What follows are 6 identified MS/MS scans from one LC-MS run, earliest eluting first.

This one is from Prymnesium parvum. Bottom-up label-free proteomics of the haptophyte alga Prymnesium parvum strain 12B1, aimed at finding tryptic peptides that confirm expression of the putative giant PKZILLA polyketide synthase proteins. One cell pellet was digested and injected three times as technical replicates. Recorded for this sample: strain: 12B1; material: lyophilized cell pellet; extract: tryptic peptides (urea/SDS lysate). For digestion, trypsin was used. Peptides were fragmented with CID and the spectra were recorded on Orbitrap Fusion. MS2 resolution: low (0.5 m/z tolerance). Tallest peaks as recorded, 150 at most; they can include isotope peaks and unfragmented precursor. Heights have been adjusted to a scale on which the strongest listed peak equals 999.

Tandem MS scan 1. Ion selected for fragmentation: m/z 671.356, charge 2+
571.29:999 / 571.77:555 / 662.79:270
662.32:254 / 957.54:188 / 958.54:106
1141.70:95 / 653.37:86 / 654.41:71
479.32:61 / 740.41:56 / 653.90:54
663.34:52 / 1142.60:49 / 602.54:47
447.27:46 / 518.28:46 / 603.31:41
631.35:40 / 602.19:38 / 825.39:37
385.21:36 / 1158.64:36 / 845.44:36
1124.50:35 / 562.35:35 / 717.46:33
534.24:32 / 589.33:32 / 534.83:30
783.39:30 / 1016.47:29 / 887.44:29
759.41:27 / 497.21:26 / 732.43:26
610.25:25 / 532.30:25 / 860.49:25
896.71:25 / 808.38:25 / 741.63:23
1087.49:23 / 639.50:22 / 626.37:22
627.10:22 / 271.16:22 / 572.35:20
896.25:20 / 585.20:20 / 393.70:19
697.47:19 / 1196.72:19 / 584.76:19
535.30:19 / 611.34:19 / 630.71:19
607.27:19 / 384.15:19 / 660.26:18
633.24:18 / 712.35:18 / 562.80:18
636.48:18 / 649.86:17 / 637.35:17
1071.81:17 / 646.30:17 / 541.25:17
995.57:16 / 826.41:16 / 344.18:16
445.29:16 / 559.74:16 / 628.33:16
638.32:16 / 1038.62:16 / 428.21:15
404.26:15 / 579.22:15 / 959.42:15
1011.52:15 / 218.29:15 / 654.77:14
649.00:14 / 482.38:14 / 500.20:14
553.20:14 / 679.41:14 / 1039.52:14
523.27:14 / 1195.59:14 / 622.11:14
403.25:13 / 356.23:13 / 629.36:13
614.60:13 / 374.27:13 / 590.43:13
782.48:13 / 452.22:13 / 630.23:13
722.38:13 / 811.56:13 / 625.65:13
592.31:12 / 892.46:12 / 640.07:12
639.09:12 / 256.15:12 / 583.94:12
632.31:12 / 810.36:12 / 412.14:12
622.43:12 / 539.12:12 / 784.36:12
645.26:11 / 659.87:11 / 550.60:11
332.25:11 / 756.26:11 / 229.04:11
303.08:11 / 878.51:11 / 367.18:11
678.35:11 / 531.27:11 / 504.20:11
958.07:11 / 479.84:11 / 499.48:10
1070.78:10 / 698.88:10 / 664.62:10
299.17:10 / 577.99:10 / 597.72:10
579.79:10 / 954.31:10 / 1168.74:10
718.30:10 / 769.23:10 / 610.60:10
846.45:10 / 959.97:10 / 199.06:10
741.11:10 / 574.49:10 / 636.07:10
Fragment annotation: 385.21 is b4 | 479.32 is y10++ | 532.30 is y5 | 571.29 is y12++ | 610.25 is b7 | 662.32 is precursor-H2O++ | 732.43 is y7 | 860.49 is y9 | 957.54 is y10 | 1124.50 is y12-NH3 | 1141.70 is y12 | 1142.60 is y12 iso1
Ranked matches:
- VTPSPGASLSAAQR (very high)
Mods: none
Taxon: Prymnesium parvum

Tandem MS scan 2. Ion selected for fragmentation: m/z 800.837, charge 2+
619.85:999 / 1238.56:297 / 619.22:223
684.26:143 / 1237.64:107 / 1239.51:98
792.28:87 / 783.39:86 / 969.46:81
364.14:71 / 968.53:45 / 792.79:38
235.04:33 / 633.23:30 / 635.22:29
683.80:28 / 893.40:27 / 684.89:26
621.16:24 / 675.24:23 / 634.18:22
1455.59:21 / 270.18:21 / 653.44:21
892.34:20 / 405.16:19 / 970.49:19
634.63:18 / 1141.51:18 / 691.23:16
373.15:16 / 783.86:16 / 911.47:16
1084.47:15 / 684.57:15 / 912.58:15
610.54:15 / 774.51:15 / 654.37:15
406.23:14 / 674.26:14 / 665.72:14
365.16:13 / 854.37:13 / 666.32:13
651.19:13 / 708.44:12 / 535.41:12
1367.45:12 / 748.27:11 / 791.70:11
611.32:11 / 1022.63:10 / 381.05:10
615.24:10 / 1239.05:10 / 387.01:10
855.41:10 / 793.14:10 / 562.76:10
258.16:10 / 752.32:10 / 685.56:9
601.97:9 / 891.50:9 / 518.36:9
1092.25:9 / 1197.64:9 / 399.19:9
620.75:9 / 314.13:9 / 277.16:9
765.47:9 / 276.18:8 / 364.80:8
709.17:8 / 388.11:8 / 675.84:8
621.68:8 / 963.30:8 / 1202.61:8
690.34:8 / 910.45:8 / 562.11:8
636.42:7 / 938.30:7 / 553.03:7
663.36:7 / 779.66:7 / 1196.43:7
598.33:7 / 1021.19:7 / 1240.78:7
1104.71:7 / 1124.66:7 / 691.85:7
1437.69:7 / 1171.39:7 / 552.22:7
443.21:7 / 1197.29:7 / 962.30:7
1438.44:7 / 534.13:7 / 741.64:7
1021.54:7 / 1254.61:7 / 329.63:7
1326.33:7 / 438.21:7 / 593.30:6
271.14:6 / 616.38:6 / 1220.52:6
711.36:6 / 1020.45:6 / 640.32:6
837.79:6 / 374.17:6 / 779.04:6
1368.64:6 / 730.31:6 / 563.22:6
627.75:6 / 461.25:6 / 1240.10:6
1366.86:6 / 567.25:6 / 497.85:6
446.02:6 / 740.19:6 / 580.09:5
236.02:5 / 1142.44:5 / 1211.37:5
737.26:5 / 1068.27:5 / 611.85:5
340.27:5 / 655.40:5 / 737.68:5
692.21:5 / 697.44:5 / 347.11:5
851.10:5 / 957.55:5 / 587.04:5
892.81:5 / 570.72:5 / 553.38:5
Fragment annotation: 235.04 is b2 | 364.14 is b3 | 619.22 is y13++ | 633.23 is b6 | 635.22 is y5-H2O | 653.44 is y5 | 684.26 is y14++ | 893.40 is y9-H2O | 968.53 is y10 | 1237.64 is y13
Ranked matches:
- SFEPGDGGGGSTFEEK (high)
Mods: none
Taxon: Prymnesium parvum

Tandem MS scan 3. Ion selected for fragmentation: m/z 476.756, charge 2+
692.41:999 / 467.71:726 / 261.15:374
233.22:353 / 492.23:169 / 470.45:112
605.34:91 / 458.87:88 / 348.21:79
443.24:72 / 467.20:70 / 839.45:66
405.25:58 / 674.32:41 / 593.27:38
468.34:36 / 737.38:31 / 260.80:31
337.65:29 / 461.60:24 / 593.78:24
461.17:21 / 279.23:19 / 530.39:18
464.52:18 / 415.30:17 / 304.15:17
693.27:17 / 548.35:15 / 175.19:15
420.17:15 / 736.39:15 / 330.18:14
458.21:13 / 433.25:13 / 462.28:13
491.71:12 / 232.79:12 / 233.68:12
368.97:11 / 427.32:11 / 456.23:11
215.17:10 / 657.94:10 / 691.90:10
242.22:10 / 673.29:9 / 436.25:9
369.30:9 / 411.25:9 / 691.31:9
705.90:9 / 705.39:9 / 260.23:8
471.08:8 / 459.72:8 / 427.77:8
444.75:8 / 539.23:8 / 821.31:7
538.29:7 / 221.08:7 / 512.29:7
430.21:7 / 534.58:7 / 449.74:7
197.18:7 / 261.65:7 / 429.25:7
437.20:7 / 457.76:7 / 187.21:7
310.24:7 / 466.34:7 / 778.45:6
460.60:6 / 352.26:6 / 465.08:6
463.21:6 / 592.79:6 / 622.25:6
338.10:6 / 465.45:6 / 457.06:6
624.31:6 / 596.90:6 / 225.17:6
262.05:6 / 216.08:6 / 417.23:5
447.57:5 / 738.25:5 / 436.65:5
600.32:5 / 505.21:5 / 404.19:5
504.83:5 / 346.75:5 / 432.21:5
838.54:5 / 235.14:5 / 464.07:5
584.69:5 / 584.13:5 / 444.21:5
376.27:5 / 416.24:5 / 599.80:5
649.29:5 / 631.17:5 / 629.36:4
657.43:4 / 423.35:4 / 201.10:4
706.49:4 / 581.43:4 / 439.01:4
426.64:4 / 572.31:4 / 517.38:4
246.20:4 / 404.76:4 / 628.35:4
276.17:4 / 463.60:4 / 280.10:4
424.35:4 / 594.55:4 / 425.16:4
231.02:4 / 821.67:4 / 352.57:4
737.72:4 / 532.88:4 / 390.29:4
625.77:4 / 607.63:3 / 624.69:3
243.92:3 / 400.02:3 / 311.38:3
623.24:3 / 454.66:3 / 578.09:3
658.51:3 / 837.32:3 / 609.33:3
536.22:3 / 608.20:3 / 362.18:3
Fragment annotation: 233.22 is a2 | 261.15 is b2 | 337.65 is y6-H2O++ | 348.21 is b3 | 405.25 is y3 | 443.24 is b4-H2O | 444.21 is b4-H2O iso1 | 461.17 is b4 | 467.71 is precursor-H2O++ | 492.23 is y4 | 605.34 is y5 | 674.32 is y6-H2O | 692.41 is y6 | 693.27 is y6 iso1 | 839.45 is y7
Ranked matches:
- IFSLSTER (very high)
Mods: none
Taxon: Prymnesium parvum

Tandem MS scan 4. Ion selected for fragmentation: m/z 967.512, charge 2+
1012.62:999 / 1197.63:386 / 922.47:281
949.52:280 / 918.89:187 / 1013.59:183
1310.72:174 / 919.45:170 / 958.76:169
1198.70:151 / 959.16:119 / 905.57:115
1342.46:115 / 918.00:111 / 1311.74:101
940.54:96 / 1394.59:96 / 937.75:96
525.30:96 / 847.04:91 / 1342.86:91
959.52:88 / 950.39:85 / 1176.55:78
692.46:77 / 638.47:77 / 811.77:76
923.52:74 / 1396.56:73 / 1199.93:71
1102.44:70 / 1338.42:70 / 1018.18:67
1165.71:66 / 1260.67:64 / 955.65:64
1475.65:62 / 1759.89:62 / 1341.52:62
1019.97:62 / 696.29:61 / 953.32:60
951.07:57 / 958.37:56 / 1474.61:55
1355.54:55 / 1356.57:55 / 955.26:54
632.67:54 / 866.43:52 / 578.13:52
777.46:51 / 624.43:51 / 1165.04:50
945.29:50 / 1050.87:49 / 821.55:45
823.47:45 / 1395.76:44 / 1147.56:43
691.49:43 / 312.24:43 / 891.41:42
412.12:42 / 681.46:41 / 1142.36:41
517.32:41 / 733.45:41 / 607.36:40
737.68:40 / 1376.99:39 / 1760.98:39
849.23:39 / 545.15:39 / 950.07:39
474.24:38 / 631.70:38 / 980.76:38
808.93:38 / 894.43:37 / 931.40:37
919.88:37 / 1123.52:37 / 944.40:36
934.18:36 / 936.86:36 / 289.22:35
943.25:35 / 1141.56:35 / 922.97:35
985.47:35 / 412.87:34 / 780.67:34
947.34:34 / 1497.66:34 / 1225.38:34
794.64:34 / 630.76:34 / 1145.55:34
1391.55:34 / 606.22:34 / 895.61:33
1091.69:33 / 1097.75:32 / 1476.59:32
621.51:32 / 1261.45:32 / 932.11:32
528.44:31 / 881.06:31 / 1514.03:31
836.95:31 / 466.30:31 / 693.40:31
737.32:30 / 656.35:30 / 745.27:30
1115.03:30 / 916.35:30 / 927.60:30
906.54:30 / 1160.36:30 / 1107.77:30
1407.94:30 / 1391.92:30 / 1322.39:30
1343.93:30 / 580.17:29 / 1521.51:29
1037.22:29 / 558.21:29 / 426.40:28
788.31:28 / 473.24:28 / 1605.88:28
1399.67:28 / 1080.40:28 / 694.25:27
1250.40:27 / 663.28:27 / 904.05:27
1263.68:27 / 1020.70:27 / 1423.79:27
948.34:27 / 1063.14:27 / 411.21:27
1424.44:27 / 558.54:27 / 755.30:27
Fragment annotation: 312.24 is y2 | 411.21 is y3 | 558.21 is y4 | 607.36 is b6-NH3 | 624.43 is b6 | 737.32 is b7 | 777.46 is b8-NH3 | 905.57 is b9-NH3 | 906.54 is b9-NH3 iso1 | 918.00 is y17++ | 922.47 is b9 | 958.76 is precursor-H2O++ | 1012.62 is y9 | 1013.59 is y9 iso1 | 1145.55 is b12-H2O | 1197.63 is y11 | 1198.70 is y11 iso1 | 1260.67 is b13-NH3 | 1310.72 is y12 | 1311.74 is y12 iso1 | 1423.79 is y13 | 1605.88 is b16-NH3 | 1759.89 is b17 | 1760.98 is b17 iso1
Ranked matches:
- VPANEIIGQPSGNVFVHR (very high)
Mods: none
Taxon: Prymnesium parvum

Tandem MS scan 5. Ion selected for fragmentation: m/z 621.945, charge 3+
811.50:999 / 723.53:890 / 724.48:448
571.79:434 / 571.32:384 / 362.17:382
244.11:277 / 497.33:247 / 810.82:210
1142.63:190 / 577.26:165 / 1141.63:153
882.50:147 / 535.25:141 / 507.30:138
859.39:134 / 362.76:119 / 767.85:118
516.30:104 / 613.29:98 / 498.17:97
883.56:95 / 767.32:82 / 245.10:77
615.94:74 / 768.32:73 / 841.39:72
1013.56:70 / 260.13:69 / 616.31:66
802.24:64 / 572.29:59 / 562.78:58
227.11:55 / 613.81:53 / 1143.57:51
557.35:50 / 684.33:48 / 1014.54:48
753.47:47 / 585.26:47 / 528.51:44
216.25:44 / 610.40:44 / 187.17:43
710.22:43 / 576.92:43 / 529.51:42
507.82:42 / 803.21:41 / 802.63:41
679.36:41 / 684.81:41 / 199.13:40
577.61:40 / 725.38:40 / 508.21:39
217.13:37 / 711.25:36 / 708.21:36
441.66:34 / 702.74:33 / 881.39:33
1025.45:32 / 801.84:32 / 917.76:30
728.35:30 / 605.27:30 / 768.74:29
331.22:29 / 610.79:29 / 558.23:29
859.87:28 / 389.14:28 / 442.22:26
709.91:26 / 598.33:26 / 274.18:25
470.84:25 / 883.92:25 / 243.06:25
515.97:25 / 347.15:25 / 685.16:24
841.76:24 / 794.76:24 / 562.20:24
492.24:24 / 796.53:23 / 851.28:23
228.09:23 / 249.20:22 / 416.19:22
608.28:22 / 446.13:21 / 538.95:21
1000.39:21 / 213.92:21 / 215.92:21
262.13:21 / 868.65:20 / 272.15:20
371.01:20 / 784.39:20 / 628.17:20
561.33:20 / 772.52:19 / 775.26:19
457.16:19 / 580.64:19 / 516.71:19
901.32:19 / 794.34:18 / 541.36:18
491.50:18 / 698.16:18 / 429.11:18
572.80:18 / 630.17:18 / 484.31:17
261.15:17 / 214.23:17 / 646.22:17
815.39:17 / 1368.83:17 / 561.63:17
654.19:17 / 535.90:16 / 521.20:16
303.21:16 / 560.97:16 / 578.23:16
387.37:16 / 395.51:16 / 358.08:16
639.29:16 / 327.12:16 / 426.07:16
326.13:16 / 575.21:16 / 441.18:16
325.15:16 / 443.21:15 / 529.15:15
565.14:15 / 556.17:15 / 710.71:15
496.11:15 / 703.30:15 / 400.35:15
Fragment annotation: 244.11 is b2 | 260.13 is y2 | 331.22 is b3 | 389.14 is y3 | 446.13 is b4 | 535.25 is y13-H2O+++ or y13-NH3+++ | 571.32 is y9-H2O++ | 613.29 is y5-NH3 | 709.91 is y11++ | 767.85 is y12++ | 810.82 is y13++ | 859.39 is b14++ | 881.39 is y7 | 1141.63 is y9-H2O | 1142.63 is y9-NH3 | 1143.57 is y9-NH3 iso1
Ranked matches:
- GWSDC[Carbamidomethyl]VYDNHQIELK (very high)
Mods: carbamidomethylation on C5
Taxon: Prymnesium parvum

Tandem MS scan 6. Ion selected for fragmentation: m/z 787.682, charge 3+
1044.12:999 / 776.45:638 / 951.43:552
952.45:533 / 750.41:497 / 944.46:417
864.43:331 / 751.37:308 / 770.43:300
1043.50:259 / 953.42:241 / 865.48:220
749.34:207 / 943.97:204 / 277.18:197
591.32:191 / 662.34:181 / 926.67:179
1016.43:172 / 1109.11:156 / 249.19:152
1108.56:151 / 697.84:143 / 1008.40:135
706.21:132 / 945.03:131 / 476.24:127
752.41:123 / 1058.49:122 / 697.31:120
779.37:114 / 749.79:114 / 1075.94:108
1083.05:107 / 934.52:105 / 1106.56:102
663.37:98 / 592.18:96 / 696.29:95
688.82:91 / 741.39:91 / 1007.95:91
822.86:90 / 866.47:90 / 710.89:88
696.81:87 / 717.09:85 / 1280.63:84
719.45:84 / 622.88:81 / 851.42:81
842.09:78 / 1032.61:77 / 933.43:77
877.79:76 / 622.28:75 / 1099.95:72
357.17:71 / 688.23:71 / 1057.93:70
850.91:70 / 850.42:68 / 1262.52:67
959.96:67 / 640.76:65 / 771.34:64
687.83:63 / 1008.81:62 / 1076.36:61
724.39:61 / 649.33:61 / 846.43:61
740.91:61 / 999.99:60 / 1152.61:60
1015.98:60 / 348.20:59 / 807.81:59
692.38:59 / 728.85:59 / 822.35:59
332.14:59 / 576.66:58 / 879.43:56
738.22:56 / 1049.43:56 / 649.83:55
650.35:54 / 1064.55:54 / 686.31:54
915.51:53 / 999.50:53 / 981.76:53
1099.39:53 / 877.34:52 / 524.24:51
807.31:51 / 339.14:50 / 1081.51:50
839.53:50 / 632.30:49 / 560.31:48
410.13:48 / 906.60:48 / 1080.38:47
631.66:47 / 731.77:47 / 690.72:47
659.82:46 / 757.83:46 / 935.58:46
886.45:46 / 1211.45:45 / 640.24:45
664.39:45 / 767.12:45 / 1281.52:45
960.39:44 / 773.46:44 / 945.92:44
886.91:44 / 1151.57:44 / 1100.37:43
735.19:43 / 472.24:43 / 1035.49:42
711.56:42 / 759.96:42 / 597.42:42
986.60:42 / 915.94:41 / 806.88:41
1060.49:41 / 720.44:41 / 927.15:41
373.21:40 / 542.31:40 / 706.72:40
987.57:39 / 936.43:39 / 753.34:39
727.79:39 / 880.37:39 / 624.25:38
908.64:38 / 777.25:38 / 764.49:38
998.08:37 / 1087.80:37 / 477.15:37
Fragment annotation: 332.14 is b3 | 476.24 is y4 | 477.15 is y4 iso1 | 591.32 is y5 | 592.18 is y5 iso1 | 662.34 is y6 | 663.37 is y6 iso1 | 696.81 is b12-H2O++ | 749.34 is y7 | 749.79 is b13++ | 846.43 is y8-H2O | 864.43 is y8 | 865.48 is y8 iso1 | 933.43 is y9-H2O | 934.52 is b17-H2O++ or b8 | 951.43 is y9 | 1064.55 is y10 | 1081.51 is b9 | 1151.57 is y11 | 1280.63 is y12 | 1281.52 is y12 iso1
Ranked matches:
- EAMPDKFDFESLSDSADDLTK (very high)
Mods: none
Taxon: Prymnesium parvum